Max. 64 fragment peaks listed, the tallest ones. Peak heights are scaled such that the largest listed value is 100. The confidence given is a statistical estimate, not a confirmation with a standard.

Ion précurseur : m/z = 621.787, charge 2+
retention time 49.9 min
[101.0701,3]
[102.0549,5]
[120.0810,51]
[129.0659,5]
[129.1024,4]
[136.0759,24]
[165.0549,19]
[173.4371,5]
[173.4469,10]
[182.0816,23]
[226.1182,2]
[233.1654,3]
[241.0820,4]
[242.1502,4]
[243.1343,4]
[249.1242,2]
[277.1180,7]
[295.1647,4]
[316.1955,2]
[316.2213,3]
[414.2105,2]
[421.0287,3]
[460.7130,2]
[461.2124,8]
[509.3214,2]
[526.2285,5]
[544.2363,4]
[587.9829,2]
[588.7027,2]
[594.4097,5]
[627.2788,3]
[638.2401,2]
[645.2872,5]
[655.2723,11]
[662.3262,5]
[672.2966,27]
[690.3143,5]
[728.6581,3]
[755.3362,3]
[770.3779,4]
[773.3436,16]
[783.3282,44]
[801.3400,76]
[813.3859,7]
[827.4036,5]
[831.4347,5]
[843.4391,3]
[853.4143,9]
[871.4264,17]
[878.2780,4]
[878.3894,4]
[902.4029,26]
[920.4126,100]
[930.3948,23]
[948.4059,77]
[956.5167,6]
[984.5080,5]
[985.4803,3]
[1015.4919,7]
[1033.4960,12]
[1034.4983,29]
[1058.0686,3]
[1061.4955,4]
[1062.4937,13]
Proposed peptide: EEEREQFLY (high)
Protein match: DENN domain-containing protein 5B (DENND5B, Q6ZUT9); Species: Homo sapiens; Neutral mass: 1241.559 Da; Stretches of unproven order: E1-R4, E5-Q6
Assignments: {"920.41": "a7", "948.41": "b7", "801.34": "b6", "120.08": "Imm-F", "783.33": "b6-H2O", "136.08": "Imm-Y", "930.39": "b7-H2O", "182.08": "y1", "773.34": "a6", "1033.50": "a8", "655.27": "b5-H2O", "526.23": "b4-H2O", "102.05": "a1", "1061.50": "b8", "544.24": "b4", "295.16": "y2", "241.08": "b2-H2O", "101.07": "Imm-Q", "414.21": "internal REQ"}

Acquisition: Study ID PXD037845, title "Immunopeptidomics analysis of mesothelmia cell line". The sample originates from Homo sapiens. The samples were not digested with a protease. Instrument used: Orbitrap Fusion.